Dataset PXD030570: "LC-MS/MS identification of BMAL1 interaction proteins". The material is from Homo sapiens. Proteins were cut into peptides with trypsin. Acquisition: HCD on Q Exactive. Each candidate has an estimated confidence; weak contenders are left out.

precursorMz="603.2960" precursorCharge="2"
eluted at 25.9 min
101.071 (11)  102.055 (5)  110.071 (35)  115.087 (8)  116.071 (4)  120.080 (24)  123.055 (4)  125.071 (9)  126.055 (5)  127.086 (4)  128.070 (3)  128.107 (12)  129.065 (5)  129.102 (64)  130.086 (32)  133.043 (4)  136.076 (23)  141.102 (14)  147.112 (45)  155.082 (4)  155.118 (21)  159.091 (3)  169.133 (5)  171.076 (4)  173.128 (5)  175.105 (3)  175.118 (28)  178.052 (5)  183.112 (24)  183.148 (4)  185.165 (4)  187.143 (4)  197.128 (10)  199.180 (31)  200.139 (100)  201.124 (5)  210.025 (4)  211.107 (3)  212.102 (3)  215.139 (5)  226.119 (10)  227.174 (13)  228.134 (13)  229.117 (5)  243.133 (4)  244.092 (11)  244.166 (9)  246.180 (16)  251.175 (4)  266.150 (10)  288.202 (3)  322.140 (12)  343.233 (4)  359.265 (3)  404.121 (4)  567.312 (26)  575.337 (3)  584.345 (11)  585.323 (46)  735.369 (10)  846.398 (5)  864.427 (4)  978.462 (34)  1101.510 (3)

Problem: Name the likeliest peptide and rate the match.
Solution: NIDQC[+57.0215]SEIVK (almost certain)

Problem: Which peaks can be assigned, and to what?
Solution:
  101.071 imm. Q
  102.055 imm. E
  129.102 y_1-H2O
  130.086 y_1-NH3
  133.043 imm. C(cam)
  147.112 y_1
  200.139 a_2
  211.107 b_2-NH3
  228.134 b_2
  246.180 y_2
  359.265 y_3
  404.121 internal-DQC[+57.0215]
  575.337 y_5
  735.369 y_6
  846.398 y_7-NH3
  978.462 y_8